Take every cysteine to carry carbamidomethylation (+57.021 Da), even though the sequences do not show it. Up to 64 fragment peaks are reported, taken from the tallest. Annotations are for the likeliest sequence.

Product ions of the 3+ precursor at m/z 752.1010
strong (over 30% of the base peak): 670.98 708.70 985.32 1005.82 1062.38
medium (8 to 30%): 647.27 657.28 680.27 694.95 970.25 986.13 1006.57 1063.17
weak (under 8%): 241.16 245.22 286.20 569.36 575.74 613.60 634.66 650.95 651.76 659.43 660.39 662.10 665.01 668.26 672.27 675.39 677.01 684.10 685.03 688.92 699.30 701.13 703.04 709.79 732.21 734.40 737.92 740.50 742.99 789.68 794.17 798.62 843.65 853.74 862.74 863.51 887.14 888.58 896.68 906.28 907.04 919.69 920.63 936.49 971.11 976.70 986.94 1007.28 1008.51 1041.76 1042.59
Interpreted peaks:
245.22 y2 +LL
659.43 y7
794.17 y16(2+)
887.14 y18(2+) +SV
985.32 y20(2+) +PV
657.28 y20(3+)
1041.76 y21(2+) +L
694.95 y21(3+)
286.20 b3 +TAL
734.40 b15(2+)
798.62 b16(2+) +Q
862.74 b18(2+) +GA
906.28 b19(2+) +S
970.25 b20(2+) +K
647.27 b20(3+)
1005.82 b21(2+) +A
670.98 b21(3+)
1062.38 b22(2+) +L
708.70 b22(3+)
660.39 y7 iso1
Peptide matches:
1. TALPVSVADGRISVTQGASKALL (prob. 0.99)
Formula: C98H172N28O32; Matched intensity: 72%; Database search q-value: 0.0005; Species: Homo sapiens; Measured neutral mass: 2253.281 Da; Residues the ladder does not order: T1-A2, P4-V5, S6-V7, A8-T15, G17-A18

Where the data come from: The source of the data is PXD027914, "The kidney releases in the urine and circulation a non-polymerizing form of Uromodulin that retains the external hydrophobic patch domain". Taxonomy: Homo sapiens. Experimental condition: method: Orbitrap Fusion Lumos, chymotrypsin digest, CID. The peptides result from digestion with chymotrypsin. Spectra were acquired by CID fragmentation. Fragments were measured at unit resolution, so match them within 0.5 m/z.